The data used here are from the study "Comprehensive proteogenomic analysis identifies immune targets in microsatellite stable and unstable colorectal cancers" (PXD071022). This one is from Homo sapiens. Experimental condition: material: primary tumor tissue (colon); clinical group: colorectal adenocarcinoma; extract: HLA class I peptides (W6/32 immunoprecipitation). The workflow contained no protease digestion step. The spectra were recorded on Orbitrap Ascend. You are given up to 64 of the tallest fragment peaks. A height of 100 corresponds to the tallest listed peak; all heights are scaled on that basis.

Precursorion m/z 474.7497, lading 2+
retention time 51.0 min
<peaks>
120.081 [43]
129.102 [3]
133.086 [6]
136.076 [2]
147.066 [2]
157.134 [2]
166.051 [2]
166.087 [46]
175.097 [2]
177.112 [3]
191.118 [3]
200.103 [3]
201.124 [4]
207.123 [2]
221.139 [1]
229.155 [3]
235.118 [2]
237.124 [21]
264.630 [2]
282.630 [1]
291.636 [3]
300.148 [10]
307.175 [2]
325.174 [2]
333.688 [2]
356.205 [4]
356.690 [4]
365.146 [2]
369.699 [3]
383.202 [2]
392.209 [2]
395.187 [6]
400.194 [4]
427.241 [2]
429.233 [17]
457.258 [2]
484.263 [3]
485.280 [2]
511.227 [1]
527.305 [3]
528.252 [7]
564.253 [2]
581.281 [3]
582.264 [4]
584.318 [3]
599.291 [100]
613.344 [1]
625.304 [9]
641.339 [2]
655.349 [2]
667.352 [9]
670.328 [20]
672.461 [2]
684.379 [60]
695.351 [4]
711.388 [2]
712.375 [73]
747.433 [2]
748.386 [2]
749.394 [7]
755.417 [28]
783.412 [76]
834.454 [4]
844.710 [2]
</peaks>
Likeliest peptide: AQRQDIAF [firm]
Share of listed intensity explained: 78%
Bonds covered: 6 of 7
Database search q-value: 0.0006
Peaks accounted for: y(1) = 166.087 | y(2) = 237.124 | y(6) = 749.394 | b(2) = 200.103 | b(3) = 356.205 | b(4) = 484.263 | b(5) = 599.291 | b(5)++ = 300.148 | b(6) = 712.375 | b(6)++ = 356.690 | b(7) = 783.412 | b(7)++ = 392.209 | b(5)-H2O = 581.281 | b(5)-NH3 = 582.264 | b(5)-NH3++ = 291.636 | b(6)-NH3 = 695.351 | b(7)-H2O++ = 383.202 | a(6) = 684.379 | a(7) = 755.417 | internal-RQD = 400.194 | internal-QRQD = 528.252 | F immonium = 120.081